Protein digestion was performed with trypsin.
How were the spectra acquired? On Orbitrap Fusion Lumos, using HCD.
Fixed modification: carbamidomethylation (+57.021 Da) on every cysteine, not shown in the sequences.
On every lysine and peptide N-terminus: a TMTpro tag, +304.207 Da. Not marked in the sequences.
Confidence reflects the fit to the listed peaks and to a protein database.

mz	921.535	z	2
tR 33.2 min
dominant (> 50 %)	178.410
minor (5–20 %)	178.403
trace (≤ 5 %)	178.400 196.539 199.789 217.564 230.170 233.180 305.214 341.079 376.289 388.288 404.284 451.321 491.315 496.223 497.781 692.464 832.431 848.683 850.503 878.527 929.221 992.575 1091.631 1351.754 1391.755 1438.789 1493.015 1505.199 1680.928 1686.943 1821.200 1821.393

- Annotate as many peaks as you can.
  451.321 = y1; 692.464 = y3; 878.527 = y5; 992.575 = y6; 1091.631 = y7; 1351.754 = y9; 1438.789 = y10; 404.284 = b1; 491.315 = b2; 850.503 = b5; 1391.755 = b10; 376.289 = a1; 305.214 = tag ion

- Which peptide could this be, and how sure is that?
  #1 VSPYVNGEIQK	very strong

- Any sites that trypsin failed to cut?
  Zero.